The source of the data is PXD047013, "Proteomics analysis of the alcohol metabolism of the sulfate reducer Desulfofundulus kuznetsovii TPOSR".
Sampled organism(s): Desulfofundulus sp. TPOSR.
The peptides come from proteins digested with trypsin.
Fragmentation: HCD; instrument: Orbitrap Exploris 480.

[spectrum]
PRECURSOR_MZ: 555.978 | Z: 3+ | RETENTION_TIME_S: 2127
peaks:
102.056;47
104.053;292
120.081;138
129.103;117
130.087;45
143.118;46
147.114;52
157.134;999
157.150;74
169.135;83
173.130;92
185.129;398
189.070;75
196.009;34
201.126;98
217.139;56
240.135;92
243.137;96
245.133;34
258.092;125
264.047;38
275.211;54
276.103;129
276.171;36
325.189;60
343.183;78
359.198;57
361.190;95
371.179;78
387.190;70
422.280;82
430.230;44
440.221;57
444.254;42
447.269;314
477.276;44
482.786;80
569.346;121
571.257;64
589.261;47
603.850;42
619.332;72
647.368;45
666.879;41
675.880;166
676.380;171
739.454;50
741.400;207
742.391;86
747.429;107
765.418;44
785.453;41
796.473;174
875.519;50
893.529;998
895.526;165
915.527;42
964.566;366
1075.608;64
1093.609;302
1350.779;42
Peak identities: 147.114 y1; 275.211 y2; 422.280 y3; 569.346 y4; 739.454 y6; 796.473 y7; 893.529 y8; 447.269 y8^2; 964.566 y9; 482.786 y9^2; 1093.609 y10; 603.850 y11^2; 647.368 y12^2; 675.880 y13^2; 741.400 y14^2; 185.129 b2; 129.103 y1-18; 130.087 y1-17; 1075.608 y10-18; 666.879 y13-18^2; 157.134 a2; 173.130 int. SI-28; 189.070 int. MG; 201.126 int. SI; 217.139 int. LM-28; 243.137 int. IE; 245.133 int. LM; 258.092 int. MGS-18; 276.103 int. MGS; 276.171 int. FK; 325.189 int. PGGL; 387.190 int. GSIE; 619.332 int. PGGLFF; 102.056 imm(E); 104.053 imm(M); 120.081 imm(F); 676.380 y13^2 M+1
Best match: ALMGSIEAPGGLFFKK
Estimated confidence: 99%
Modifications: none
Elemental formula: C78H124N18O20S
Monoisotopic mass: 1664.8960 Da
Share of listed intensity explained: 80%
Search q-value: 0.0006
Protein match: Thiosulfate reductase / polysulfide reductase chain A (SAMN02745219_00144, A0A1M6AHT1)
Specificity: one end was not made by the enzyme